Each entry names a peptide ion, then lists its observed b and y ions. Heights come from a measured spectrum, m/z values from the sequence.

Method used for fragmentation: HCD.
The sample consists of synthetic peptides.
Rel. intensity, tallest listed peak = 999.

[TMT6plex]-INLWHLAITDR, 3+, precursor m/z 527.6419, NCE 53
1) (175.12 340) [y1+]
2) (290.15 30) [y2+]
3) (343.25 390) [b1+]
4) (391.19 30) [y3+]
5) (457.30 999) [b2+]
6) (504.28 30) [y4+]
7) (570.38 260) [b3+]
8) (575.31 100) [y5+]
9) (688.40 50) [y6+]
10) (756.46 40) [b4+]
11) (825.46 10) [y7+]

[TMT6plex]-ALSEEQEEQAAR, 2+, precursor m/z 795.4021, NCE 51
1) (175.12 819) [y1+]
2) (246.16 130) [y2+]
3) (301.21 999) [b1+]
4) (317.19 110) [y3+]
5) (414.29 480) [b2+]
6) (445.25 160) [y4+]
7) (501.32 380) [b3+]
8) (574.29 90) [y5+]
9) (630.37 460) [b4+]
10) (703.34 20) [y6+]
11) (759.41 250) [b5+]
12) (831.40 30) [y7+]
13) (887.47 80) [b6+]
14) (960.44 20) [y8+]
15) (1016.51 30) [b7+]

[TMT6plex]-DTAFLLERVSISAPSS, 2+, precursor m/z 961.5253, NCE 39
1) (193.08 70) [y2+]
2) (290.13 420) [y3+]
3) (345.20 999) [b1+]
4) (361.17 40) [y4+]
5) (446.24 260) [b2+]
6) (517.28 310) [b3+]
7) (588.33 120) [b8++]
8) (637.87 30) [b9++]
9) (664.35 500) [b4+]
10) (681.38 110) [b10++]
11) (737.93 40) [b11++]
12) (777.43 470) [b5+]
13) (781.44 120) [b12++]
14) (816.96 60) [b13++]
15) (865.49 20) [b14++]
16) (890.52 200) [b6+]
17) (903.49 100) [y9+]
18) (909.00 20) [b15++]
19) (1019.56 110) [b7+]
20) (1032.53 30) [y10+]
21) (1145.62 40) [y11+]
22) (1258.70 60) [y12+]
23) (1405.77 50) [y13+]
24) (1476.81 50) [y14+]
25) (1577.85 80) [y15+]

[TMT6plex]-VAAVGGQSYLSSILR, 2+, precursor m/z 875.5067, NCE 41
1) (175.12 789) [y1+]
2) (288.20 120) [y2+]
3) (329.24 939) [b1+]
4) (400.28 989) [b2+]
5) (401.29 150) [y3+]
6) (471.31 999) [b3+]
7) (488.32 100) [y4+]
8) (570.38 440) [b4+]
9) (575.35 110) [y5+]
10) (627.40 190) [b5+]
11) (684.42 150) [b6+]
12) (688.44 70) [y6+]
13) (812.48 160) [b7+]
14) (851.50 70) [y7+]
15) (899.51 200) [b8+]
16) (938.53 80) [y8+]
17) (1062.58 90) [b9+]
18) (1066.59 20) [y9+]
19) (1123.61 60) [y10+]
20) (1175.66 40) [b10+]
21) (1180.63 270) [y11+]
22) (1262.69 30) [b11+]
23) (1279.70 130) [y12+]
24) (1349.73 10) [b12+]
25) (1350.74 150) [y13+]
26) (1421.77 260) [y14+]
27) (1575.89 50) [b14+]

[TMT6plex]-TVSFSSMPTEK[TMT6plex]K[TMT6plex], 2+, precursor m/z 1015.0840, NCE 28
1) (331.22 400) [b1+]
2) (376.28 400) [y1+]
3) (430.29 679) [b2+]
4) (517.32 310) [b3+]
5) (639.88 130) [y7++]
6) (664.39 340) [b4+]
7) (733.53 310) [y2+]
8) (751.42 350) [b5+]
9) (800.44 220) [y10++]
10) (827.45 240) [b11++]
11) (838.45 500) [b6+]
12) (849.98 250) [y11++]
13) (963.62 120) [y4+]
14) (969.49 679) [b7+]
15) (1060.68 999) [y5+]
16) (1191.72 160) [y6+]
17) (1365.78 260) [y8+]

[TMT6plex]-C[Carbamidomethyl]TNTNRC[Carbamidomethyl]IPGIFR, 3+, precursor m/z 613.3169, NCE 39
1) (175.12 989) [y1+]
2) (295.18 110) [y5++]
3) (322.19 80) [y2+]
4) (390.20 200) [b1+]
5) (488.75 210) [b6++]
6) (491.25 100) [b2+]
7) (492.29 110) [y4+]
8) (509.78 30) [y8++]
9) (566.81 40) [y9++]
10) (568.76 180) [b7++]
11) (589.35 999) [y5+]
12) (605.29 210) [b3+]
13) (617.33 40) [y10++]
14) (625.30 250) [b8++]
15) (673.83 50) [b9++]
16) (674.35 80) [y11++]
17) (702.34 699) [b10++]
18) (706.34 140) [b4+]
19) (724.88 110) [y12++]
20) (758.88 160) [b11++]
21) (820.38 110) [b5+]
22) (862.46 190) [y7+]
23) (976.48 30) [b6+]
24) (1249.60 30) [b8+]
25) (1403.67 30) [b10+]

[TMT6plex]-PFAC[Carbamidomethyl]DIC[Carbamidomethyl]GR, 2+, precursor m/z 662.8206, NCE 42
1) (175.12 470) [y1+]
2) (232.14 180) [y2+]
3) (327.22 20) [b1+]
4) (392.17 150) [y3+]
5) (474.29 340) [b2+]
6) (505.26 999) [y4+]
7) (545.33 280) [b3+]
8) (620.28 90) [y5+]
9) (705.36 70) [b4+]
10) (780.31 60) [y6+]
11) (820.39 729) [b5+]
12) (851.35 100) [y7+]
13) (933.47 50) [b6+]
14) (998.42 70) [y8+]

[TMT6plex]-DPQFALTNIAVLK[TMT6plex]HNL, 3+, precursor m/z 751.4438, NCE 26
1) (345.20 500) [b1+]
2) (383.20 749) [y3+]
3) (512.33 250) [y7++]
4) (568.87 250) [y8++]
5) (740.46 749) [y4+]
6) (788.41 500) [b5+]
7) (853.55 749) [y5+]
8) (901.50 500) [b6+]
9) (935.56 749) [b13++]
10) (952.61 500) [y6+]
11) (954.57 500) [y15++]
12) (1023.65 999) [y7+]
13) (1116.59 500) [b8+]